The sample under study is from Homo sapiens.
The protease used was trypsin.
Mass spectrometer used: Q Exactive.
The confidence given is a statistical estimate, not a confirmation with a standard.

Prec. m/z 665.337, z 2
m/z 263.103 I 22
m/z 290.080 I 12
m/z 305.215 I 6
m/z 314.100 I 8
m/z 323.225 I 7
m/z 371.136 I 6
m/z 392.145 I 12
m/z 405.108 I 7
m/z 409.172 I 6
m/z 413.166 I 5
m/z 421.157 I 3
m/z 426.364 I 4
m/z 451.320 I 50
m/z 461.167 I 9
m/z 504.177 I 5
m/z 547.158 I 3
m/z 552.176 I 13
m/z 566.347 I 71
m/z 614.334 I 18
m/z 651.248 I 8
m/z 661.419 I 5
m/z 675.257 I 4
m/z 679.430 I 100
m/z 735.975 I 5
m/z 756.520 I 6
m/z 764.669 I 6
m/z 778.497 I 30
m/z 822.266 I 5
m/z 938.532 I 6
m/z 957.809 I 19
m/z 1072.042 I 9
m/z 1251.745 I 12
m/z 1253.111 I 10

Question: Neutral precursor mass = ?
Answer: Mass (neutral) 1328.659 Da, computed as (m/z − 1.00728) × 2.

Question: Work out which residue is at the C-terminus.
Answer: K, that is, lysine.

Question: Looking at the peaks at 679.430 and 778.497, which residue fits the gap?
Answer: Here the gap is 99.067, a match for valine (V) with its residue mass of 99.068.

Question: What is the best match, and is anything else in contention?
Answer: FDEC(+57.02)VLDK(+304.21)
P(correct): 0.99
Next best: none

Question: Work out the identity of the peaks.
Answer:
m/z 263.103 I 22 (b2)
m/z 290.080 I 12 (EC(+57.02) internal)
m/z 305.215 I 6 (tag ion)
m/z 314.100 I 8 (n/a)
m/z 323.225 I 7 (n/a)
m/z 371.136 I 6 (n/a)
m/z 392.145 I 12 (b3)
m/z 405.108 I 7 (DEC(+57.02) internal)
m/z 409.172 I 6 (n/a)
m/z 413.166 I 5 (n/a)
m/z 421.157 I 3 (n/a)
m/z 426.364 I 4 (n/a)
m/z 451.320 I 50 (y1)
m/z 461.167 I 9 (n/a)
m/z 504.177 I 5 (DEC(+57.02)V internal)
m/z 547.158 I 3 (n/a)
m/z 552.176 I 13 (b4)
m/z 566.347 I 71 (y2)
m/z 614.334 I 18 (n/a)
m/z 651.248 I 8 (b5)
m/z 661.419 I 5 (y3-H2O)
m/z 675.257 I 4 (n/a)
m/z 679.430 I 100 (y3)
m/z 735.975 I 5 (n/a)
m/z 756.520 I 6 (n/a)
m/z 764.669 I 6 (n/a)
m/z 778.497 I 30 (y4)
m/z 822.266 I 5 (n/a)
m/z 938.532 I 6 (y5)
m/z 957.809 I 19 (n/a)
m/z 1072.042 I 9 (n/a)
m/z 1251.745 I 12 (n/a)
m/z 1253.111 I 10 (n/a)

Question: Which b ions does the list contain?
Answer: b2, b3, b4 and b5.

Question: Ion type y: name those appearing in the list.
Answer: y1, y2, y3, y4 and y5.